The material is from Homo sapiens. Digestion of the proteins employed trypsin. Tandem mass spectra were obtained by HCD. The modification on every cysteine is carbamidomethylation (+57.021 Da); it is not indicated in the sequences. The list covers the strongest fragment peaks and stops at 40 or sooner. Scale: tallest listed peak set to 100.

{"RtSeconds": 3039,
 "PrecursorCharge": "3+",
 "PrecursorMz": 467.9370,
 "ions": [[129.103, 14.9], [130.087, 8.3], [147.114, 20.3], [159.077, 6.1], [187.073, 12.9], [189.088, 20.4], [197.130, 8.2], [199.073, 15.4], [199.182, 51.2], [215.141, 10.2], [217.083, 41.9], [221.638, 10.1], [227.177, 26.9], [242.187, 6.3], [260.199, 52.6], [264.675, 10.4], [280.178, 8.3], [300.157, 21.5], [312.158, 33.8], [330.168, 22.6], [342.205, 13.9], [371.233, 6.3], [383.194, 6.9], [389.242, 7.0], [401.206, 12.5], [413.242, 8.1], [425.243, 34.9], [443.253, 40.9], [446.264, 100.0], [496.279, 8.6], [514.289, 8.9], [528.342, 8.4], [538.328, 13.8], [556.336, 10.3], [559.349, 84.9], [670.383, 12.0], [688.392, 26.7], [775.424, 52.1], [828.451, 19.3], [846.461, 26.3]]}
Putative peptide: LIDTIASEIGELK
Assignment confidence: 99%
Mods: none | Theoretical neutral mass: 1400.7763 Da | Mass error: +9.2 ppm | Intensity explained: 95% | Backbone bonds with an ion: 11 of 12 | From protein: Ras and Rab interactor 2 (RIN2, Q8WYP3) | Protein positions: 20-32 | Protein's organism: Homo sapiens | Neutral mass: 1400.789 Da | Order not shown by the fragments: none
Fragment annotation: 446.26: y4+; 559.35: y5+; 260.20: y2+; 775.42: y7+; 199.18: a2+; 217.08: int(DT); 443.25: b4+; 425.24: b4-H2O+; 312.16: int(IDT-H2O); 227.18: b2+; 688.39: y6+; 846.46: y8+; 330.17: int(IDT); 300.16: int(EIG); 189.09: int(DT-CO); 147.11: y1+; 828.45: y8-H2O+; 199.07: int(DT-H2O); 129.10: y1-H2O+; 342.21: b3+; 538.33: b5-H2O+; 187.07: int(GE); 401.21: int(DTIA); 670.38: y6-H2O+; 556.34: b5+; 215.14: int(TI); 528.34: a5+; 130.09: y1-NH3+; 280.18: y5++; 197.13: int(TI-H2O); 413.24: int(IGEL); 389.24: y3+; 242.19: y2-H2O+; 371.23: y3-H2O+; 159.08: int(AS)